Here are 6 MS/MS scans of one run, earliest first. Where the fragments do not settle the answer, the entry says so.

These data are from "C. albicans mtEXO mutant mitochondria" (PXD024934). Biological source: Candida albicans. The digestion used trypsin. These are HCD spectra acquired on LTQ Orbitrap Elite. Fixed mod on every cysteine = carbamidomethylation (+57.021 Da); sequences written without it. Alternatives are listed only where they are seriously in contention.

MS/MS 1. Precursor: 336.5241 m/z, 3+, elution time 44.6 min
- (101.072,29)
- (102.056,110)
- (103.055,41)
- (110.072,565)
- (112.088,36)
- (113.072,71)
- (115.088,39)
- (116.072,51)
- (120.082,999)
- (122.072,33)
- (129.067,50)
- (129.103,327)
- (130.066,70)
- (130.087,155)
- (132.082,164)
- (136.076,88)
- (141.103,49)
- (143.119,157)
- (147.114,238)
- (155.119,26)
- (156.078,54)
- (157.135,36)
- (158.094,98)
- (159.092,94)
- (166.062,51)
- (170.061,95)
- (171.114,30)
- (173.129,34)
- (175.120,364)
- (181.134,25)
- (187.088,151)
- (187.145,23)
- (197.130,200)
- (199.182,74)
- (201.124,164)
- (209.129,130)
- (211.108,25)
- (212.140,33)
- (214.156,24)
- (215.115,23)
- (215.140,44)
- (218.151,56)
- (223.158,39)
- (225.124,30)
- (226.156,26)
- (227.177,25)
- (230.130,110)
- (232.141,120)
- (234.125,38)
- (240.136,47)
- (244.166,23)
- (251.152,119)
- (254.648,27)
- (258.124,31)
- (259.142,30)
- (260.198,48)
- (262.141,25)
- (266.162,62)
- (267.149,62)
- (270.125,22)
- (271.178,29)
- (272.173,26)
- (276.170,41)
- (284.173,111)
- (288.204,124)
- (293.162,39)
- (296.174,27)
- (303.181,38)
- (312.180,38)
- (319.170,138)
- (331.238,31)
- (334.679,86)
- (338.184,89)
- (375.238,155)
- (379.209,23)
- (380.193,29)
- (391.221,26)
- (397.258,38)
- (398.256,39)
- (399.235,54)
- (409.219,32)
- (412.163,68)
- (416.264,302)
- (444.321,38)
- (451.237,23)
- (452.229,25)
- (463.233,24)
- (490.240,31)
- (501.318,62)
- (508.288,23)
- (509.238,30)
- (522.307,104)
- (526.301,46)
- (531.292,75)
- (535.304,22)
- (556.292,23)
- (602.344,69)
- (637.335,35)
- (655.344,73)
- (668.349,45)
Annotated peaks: nothing assigned
Possible sequences: no peptide assigned

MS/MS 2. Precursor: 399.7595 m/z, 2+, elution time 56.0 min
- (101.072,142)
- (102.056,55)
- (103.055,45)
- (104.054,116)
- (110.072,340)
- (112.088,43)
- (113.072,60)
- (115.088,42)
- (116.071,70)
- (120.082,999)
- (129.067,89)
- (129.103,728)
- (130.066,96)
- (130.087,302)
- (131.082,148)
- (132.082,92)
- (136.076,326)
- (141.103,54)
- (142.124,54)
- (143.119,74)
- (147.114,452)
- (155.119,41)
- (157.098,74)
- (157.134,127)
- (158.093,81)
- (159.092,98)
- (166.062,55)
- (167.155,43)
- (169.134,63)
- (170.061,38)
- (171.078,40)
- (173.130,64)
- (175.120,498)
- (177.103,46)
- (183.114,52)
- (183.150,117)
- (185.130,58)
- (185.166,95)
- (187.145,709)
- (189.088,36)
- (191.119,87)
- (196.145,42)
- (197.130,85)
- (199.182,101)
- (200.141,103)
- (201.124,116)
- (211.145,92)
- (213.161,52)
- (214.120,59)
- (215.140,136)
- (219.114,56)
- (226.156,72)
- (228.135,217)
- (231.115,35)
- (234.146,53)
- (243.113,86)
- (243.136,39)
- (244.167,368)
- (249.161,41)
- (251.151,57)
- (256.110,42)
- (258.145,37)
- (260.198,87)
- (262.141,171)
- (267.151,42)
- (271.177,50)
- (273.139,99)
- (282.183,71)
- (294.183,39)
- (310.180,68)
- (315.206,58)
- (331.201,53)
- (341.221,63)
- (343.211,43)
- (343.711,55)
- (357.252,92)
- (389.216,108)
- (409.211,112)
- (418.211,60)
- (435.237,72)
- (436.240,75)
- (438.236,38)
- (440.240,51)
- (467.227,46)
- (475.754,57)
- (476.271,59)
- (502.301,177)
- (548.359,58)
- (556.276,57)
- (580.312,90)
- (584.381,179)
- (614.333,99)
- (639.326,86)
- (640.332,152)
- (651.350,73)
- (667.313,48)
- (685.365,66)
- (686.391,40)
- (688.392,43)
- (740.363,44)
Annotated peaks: 147.114 y1, 244.167 y2, 357.252 y3, 584.381 y5, 215.140 b2, 129.103 y1-H2O, 130.087 y1-NH3, 226.156 y2-H2O, 197.130 b2-H2O, 187.145 a2, 341.221 int(IVQ), 101.072 imm. Q
Possible sequences:
#1 TIVQLPK | weak, 40%

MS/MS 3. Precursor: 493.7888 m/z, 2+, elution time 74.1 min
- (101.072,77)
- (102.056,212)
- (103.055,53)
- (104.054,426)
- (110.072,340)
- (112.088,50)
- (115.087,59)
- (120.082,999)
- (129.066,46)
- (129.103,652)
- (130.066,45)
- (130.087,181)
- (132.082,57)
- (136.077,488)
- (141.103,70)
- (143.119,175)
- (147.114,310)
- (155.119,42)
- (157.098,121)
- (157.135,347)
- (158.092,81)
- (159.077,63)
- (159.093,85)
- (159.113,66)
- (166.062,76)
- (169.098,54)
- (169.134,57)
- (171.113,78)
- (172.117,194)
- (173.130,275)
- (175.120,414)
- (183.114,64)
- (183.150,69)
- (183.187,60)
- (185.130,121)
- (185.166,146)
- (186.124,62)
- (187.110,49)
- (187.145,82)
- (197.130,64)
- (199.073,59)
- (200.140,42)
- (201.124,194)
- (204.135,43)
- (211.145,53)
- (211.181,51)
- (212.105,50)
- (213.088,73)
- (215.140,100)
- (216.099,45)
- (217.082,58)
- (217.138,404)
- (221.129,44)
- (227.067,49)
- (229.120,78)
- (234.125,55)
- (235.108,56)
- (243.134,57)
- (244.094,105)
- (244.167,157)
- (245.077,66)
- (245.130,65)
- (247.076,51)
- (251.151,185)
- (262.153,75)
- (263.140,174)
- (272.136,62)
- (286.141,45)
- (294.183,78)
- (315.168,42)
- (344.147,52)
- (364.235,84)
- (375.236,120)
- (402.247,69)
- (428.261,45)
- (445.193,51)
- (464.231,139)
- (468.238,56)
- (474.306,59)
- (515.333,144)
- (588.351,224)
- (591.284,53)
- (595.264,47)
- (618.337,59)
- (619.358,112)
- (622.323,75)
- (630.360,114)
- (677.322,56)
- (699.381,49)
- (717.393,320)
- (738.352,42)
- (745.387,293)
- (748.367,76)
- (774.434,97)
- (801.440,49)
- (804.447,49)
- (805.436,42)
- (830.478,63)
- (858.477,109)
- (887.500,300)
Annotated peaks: 175.120 y1, 262.153 y2, 375.236 y3, 474.306 y4, 588.351 y5, 717.393 y6, 830.478 y7, 887.500 y8, 157.098 b2, 158.092 y1-NH3, 699.381 y6-H2O, 129.103 a2, 102.056 imm. E, 112.088 imm. R-NH3
Possible sequences:
#1 VGIENVLSR | very strong, 99%
Mods: none

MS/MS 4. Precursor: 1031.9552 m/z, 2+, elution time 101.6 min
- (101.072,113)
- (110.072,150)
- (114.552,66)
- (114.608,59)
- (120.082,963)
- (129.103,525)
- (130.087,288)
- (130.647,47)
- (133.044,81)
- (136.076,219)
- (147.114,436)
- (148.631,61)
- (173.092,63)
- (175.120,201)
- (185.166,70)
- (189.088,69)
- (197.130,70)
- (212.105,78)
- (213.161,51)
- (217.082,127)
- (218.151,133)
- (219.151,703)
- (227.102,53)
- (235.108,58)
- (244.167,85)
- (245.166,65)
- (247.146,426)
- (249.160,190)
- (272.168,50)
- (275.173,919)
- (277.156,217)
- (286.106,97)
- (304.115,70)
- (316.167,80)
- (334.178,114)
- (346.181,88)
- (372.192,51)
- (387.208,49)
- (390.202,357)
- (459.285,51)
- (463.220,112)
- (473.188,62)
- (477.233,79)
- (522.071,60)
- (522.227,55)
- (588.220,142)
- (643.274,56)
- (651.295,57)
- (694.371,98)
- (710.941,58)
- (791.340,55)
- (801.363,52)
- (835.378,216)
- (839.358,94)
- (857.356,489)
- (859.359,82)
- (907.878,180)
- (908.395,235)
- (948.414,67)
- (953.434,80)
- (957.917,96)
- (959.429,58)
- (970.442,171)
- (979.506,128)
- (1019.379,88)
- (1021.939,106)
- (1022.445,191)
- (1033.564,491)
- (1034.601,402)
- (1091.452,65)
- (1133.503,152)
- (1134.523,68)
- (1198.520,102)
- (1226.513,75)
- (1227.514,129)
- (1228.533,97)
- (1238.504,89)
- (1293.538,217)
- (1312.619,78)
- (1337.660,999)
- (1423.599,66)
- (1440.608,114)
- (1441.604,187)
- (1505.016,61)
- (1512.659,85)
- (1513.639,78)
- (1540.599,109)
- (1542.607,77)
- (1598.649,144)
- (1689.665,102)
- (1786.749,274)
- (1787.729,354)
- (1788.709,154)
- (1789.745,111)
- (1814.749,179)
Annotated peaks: nothing assigned
Possible sequences: no reliable match

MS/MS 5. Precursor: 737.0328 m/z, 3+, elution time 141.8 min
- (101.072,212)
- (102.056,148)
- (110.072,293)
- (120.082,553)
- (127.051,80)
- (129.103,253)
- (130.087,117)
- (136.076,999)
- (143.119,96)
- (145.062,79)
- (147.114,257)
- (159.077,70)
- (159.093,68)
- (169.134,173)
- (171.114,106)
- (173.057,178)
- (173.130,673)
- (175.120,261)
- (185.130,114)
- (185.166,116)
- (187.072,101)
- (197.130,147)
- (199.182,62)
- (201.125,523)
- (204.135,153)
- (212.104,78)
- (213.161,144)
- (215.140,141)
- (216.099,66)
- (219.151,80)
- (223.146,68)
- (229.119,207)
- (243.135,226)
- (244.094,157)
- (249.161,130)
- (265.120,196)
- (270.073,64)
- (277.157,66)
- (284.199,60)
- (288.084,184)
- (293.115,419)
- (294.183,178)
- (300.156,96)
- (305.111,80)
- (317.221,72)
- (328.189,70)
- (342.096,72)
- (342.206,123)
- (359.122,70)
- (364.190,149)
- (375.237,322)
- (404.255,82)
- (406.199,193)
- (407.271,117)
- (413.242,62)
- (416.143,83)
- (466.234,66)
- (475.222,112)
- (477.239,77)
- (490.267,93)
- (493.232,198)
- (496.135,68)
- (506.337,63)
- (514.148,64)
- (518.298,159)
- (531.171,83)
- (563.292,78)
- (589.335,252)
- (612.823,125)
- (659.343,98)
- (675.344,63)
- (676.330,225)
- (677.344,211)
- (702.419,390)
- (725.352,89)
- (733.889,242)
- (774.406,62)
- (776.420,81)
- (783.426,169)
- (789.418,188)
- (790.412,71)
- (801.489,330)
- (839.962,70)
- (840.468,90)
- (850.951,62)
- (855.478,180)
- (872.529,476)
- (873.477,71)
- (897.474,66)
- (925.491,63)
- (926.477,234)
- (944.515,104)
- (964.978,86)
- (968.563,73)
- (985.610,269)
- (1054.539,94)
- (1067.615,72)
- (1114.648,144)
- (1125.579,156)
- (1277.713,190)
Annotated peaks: nothing assigned
Possible sequences: none found

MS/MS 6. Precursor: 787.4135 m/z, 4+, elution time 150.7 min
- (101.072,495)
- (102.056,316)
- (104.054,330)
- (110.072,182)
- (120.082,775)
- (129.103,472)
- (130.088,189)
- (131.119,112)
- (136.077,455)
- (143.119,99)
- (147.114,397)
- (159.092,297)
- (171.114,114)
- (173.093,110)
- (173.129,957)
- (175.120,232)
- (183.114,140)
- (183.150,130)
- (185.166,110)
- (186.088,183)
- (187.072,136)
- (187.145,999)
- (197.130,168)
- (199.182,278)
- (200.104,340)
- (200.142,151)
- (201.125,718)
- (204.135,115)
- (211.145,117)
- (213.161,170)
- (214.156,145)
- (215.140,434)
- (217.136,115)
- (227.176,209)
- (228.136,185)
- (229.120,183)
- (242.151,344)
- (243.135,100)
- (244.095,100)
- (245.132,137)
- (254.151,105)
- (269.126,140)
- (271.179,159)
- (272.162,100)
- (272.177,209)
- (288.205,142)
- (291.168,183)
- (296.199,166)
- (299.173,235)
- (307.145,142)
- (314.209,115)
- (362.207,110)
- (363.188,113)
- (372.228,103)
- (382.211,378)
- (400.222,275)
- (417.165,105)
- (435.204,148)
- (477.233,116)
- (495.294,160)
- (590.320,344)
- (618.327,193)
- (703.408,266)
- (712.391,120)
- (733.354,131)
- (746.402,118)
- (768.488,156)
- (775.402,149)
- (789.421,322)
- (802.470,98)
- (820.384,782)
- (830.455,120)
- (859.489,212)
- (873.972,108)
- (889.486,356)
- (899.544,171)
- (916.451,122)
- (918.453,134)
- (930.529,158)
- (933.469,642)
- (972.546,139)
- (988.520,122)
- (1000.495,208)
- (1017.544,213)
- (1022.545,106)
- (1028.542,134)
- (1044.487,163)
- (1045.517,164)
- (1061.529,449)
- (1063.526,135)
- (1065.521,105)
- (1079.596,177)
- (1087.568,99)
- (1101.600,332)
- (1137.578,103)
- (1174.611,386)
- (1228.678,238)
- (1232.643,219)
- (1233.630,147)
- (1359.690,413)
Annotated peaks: nothing assigned
Possible sequences: no reliable match
A peptide near this m/z would explain some peaks: SLAQVLRPYAEIQSVILNSEK/3 at m/z 786.78, with 147.114 y1, 201.125 b2, 272.162 b3, 363.188 y3, 400.222 b4, 477.233 y4, 802.470 y7